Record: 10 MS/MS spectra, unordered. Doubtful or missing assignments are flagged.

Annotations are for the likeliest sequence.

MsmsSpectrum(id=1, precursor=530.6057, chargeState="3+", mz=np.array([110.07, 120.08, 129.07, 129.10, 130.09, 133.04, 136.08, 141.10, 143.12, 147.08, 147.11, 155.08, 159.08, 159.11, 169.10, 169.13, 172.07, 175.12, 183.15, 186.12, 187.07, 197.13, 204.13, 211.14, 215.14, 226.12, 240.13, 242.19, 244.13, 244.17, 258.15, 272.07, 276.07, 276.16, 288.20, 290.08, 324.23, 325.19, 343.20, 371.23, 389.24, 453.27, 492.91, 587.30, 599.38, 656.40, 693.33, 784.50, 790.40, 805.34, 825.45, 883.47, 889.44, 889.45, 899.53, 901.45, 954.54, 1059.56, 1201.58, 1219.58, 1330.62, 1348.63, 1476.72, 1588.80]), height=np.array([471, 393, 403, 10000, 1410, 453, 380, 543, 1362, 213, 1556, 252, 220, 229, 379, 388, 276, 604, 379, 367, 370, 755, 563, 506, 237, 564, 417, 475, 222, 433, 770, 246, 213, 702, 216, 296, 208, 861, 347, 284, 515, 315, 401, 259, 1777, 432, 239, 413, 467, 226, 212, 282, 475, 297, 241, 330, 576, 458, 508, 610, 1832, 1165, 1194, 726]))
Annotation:
129.10,y1-H2O
1330.62,y10-H2O
599.38,y5
147.11,y1
130.09,y1-NH3
1476.72,y11
1348.63,y10
258.15,y2-H2O
276.16,y2
1219.58,y9
389.24,y3
1201.58,b9
242.19,b2
1059.56,y8
133.04,imm(C(cam))
784.50,y6
492.91,y11^3
453.27,int. PLLE
371.23,b3
899.53,y7
324.23,int. PLL
ID: LKEC(cam)C(cam)DK(cam)PLLEK
Confidence: 65%
Other contenders: LKEC(cam)C(cam)D(cam)KPLLEK (10%)
The fragments leave the site open.

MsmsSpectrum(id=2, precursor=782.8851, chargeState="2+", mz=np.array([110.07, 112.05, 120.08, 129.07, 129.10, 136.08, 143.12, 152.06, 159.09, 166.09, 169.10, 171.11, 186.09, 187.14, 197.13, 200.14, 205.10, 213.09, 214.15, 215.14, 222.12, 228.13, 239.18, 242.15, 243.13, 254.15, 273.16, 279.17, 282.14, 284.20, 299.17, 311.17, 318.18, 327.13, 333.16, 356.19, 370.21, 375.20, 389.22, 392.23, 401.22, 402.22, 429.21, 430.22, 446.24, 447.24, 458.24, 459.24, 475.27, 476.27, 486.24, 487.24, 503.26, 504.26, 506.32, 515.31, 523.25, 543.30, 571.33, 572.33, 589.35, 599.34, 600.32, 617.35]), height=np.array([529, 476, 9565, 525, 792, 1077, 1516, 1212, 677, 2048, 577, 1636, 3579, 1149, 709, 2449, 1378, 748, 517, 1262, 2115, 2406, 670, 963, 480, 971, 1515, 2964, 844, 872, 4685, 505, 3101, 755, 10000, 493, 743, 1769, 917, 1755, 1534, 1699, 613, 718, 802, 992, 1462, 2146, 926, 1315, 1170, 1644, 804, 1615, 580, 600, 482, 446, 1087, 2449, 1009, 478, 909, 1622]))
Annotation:
333.16,int. AFGG
120.08,imm(F)
299.17,b3
279.17,y2
200.14,a2
228.13,b2
166.09,y1
282.14,b3-NH3
327.13,int. PDN
370.21,b4
ID: NIAAFGGDPDNITIF
Confidence: 70%

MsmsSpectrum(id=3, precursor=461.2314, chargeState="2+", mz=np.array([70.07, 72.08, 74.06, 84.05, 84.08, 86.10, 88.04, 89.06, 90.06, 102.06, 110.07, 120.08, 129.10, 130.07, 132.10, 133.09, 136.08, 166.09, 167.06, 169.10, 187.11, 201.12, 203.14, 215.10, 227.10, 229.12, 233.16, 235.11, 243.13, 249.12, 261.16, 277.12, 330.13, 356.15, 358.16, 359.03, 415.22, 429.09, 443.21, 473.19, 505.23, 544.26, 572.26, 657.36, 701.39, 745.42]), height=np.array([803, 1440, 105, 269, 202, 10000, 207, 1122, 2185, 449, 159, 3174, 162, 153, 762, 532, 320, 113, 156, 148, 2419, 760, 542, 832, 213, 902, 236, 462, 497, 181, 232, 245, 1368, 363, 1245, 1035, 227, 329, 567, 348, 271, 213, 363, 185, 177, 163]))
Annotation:
86.10,imm(L/I)
120.08,imm(F)
187.11,a2
90.06,y1
72.08,imm(V)
330.13,b3
358.16,int. DLE
229.12,int. DL
215.10,b2
201.12,int. DL-CO
443.21,b4
203.14,y2
243.13,int. LE
102.06,imm(E)
572.26,b5
505.23,int. DLEF
84.05,imm(E-H2O)
277.12,int. EF
233.16,int. FL-CO
261.16,int. FL
415.22,a4
544.26,a5
88.04,a1
249.12,int. EF-CO
ID: DVDLEFLA
Confidence: 98%
Modifications: none; Monoisotopic mass: 920.4491 Da; Intensity explained: 78%; Taxon: Mus musculus; Specificity: one end was not made by the enzyme

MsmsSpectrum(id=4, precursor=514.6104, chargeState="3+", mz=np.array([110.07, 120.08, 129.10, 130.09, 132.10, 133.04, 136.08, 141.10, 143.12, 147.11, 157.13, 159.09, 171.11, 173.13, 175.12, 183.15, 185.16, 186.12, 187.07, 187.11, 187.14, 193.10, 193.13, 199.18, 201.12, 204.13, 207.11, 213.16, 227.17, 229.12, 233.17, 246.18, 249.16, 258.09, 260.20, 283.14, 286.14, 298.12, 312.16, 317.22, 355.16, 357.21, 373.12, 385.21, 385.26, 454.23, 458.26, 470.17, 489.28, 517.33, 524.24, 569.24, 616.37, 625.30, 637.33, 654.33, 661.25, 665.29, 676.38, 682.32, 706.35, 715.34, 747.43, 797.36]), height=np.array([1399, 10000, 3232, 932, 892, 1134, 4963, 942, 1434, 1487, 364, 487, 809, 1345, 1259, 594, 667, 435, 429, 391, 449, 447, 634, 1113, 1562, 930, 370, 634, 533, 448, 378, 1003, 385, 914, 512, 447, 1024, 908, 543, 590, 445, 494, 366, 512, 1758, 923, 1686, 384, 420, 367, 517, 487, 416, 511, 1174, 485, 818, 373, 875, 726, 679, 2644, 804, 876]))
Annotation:
129.10,y1-H2O
715.34,y6
458.26,y4
147.11,y1
143.12,a2
133.04,imm(C(cam))
286.14,b3
246.18,y2
130.09,y1-NH3
171.11,b2
385.21,b4
357.21,a4
ID: LGDVISIQPC(cam)PDVK isolated at M+1
Confidence: 75%

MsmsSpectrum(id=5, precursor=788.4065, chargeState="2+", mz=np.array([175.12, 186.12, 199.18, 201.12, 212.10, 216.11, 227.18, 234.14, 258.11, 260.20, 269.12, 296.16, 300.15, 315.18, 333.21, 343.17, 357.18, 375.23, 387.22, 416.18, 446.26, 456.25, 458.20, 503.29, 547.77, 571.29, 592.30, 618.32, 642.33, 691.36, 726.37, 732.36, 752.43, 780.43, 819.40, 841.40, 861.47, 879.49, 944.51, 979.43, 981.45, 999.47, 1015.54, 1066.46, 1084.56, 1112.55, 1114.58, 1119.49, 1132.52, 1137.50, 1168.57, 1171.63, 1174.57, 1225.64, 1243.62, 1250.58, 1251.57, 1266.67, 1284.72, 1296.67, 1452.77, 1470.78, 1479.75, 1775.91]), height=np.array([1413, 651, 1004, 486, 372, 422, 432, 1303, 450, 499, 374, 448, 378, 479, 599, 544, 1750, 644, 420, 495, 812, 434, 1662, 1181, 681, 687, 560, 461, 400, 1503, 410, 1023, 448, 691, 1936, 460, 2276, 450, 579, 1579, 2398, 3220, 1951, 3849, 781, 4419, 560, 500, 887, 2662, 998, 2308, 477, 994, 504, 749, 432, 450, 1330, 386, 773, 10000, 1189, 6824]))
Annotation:
861.47,y9
357.18,b4
691.36,y7
234.14,y2
333.21,y3
592.30,y6
456.25,b5
300.15,b3
ID: ADIGVAM(cam)GIVGSDVSK
Confidence: 40%

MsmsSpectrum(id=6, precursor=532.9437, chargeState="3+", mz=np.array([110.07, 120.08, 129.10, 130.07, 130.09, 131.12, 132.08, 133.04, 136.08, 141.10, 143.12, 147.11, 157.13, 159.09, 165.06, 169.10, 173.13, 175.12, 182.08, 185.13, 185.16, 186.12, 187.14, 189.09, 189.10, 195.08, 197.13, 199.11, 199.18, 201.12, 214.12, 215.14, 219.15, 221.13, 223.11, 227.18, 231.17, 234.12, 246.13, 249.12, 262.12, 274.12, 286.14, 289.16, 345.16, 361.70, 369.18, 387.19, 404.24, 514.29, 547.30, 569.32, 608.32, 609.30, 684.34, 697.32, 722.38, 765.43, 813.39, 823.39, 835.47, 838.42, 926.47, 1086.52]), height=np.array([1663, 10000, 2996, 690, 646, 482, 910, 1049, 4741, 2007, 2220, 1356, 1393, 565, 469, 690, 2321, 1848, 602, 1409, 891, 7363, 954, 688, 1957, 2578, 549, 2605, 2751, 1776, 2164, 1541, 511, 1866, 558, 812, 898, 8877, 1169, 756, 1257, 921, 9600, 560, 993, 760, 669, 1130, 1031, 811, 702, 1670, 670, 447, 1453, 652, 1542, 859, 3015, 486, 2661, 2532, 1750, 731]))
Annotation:
186.12,a2
813.39,y7
214.12,b2
175.12,y1
926.47,y8
569.32,y5
110.07,imm(H)
684.34,y6
133.04,imm(C(cam))
ID: (cam)-GVIALC(cam)IEDGSIHR
Confidence: 65%

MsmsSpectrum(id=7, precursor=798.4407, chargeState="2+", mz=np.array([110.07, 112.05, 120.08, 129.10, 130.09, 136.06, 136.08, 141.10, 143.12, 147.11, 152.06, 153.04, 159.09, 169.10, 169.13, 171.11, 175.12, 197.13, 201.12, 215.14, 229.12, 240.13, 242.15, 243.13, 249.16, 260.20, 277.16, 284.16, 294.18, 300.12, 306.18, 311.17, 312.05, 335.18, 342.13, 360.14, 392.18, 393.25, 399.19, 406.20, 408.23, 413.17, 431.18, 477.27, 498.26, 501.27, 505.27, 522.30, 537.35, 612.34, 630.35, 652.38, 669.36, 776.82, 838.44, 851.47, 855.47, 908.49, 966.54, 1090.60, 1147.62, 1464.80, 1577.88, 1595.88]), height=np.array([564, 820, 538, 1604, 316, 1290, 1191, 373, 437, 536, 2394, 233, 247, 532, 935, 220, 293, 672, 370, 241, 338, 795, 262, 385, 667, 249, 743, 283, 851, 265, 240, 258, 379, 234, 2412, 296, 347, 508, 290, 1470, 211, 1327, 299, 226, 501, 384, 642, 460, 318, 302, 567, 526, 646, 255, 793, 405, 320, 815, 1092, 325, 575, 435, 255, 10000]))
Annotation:
1595.88,p
966.54,b9
838.44,b8
630.35,y6
652.38,b6
1464.80,b14
243.13,y2-NH3
537.35,b5
612.34,y6-H2O
242.15,y2-H2O
ID: RAPVIDADKPVSSQL
Confidence: 80%

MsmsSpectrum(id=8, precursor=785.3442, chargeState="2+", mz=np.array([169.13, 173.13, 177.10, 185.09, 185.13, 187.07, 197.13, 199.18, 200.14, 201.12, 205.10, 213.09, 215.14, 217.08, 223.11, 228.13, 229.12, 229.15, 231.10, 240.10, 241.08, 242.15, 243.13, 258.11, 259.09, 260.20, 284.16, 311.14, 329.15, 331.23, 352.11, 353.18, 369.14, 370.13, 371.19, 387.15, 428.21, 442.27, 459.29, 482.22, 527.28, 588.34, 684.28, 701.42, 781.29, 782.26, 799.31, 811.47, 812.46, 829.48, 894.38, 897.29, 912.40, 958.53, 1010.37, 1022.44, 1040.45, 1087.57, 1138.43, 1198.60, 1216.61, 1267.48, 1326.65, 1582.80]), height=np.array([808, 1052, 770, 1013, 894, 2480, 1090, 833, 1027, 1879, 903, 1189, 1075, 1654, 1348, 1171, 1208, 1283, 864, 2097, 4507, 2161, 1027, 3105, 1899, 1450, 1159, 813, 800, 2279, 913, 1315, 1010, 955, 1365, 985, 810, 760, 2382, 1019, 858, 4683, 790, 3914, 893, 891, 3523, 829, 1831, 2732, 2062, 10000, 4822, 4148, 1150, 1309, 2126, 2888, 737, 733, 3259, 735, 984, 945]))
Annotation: no assignments
ID: no peptide assigned

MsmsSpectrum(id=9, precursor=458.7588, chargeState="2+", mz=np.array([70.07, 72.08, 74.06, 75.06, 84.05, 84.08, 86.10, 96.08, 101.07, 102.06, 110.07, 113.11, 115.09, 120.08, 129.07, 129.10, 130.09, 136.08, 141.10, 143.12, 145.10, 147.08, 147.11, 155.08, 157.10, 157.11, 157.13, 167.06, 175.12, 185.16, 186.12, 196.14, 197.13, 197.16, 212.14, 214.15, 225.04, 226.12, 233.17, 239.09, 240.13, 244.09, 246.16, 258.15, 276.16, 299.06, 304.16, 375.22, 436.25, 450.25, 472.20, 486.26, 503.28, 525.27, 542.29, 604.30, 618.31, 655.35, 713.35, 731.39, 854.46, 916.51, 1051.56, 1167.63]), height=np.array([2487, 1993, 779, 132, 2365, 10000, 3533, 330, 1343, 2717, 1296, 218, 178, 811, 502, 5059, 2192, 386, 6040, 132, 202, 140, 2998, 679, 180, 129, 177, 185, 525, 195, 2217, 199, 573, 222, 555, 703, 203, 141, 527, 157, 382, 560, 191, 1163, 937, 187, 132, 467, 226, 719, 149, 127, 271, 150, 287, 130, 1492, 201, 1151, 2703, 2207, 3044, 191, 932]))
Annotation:
84.08,imm(K-NH3)
129.10,y1-H2O
86.10,imm(L/I)
916.51,p
147.11,y1
102.06,imm(E)
731.39,y6
84.05,imm(E-H2O)
186.12,b1
130.09,y1-NH3
72.08,imm(V)
618.31,y5
101.07,imm(Q)
258.15,y2-H2O
276.16,y2
450.25,p-NH3^2
375.22,y3
542.29,b4
503.28,y4
525.27,b4-NH3
472.20,int. DQVE
486.26,y4-NH3
ID: (cam)-KLDQVEK
Confidence: 85%
Other contenders: K(cam)LDQVEK (5%)
The fragments leave the site open.
Modifications: carbamidomethylation on the N-terminus; Monoisotopic mass: 915.5025 Da; Intensity explained: 64%; Taxon: Mus musculus

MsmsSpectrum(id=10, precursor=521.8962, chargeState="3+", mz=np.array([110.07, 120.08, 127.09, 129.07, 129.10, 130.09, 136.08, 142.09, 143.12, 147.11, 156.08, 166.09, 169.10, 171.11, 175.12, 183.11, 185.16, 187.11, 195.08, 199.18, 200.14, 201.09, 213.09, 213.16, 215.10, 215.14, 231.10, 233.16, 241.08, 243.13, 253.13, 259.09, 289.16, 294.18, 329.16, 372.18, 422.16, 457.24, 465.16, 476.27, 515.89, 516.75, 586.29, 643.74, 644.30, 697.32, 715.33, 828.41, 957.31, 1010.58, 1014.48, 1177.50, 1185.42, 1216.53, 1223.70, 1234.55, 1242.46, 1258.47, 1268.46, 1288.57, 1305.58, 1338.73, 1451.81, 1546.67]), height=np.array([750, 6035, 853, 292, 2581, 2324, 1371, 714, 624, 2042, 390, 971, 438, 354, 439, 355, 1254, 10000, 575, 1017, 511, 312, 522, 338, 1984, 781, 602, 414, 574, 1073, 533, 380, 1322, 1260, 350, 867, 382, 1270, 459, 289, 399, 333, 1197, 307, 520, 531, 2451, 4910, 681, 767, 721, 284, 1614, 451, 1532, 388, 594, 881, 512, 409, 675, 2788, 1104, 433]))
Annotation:
129.10,y1-H2O
130.09,y1-NH3
147.11,y1
1185.42,b10-H2O
136.08,imm(Y)
1014.48,y8-H2O
957.31,b8-H2O
1305.58,y11
231.10,a2
241.08,b2-H2O
644.30,y11-H2O^2
1216.53,y10-H2O
1288.57,y11-NH3
515.89,p-H2O^3
1234.55,y10
259.09,b2
516.75,y8^2
476.27,y4
ID: EEASDYLELDTIK and a calcium ion in place of two protons (+37.947 Da), position not fixed by the fragments
Confidence: 40%

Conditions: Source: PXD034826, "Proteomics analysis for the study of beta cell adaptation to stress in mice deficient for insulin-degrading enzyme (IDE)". Sample organism: Mus musculus. The study asks how deficiency of insulin-degrading enzyme (IDE) affects protein homeostasis and the unfolded protein response in pancreatic beta cells. Islets from three IDE knockout and three wild-type non-obese diabetic (NOD) mice were compared by label-free proteomics, each sample injected three times. The proteins had been digested by trypsin. What were the spectra measured on? timsTOF. Multiply charged fragments may be listed at their singly charged m/z, since the data were charge-deconvoluted.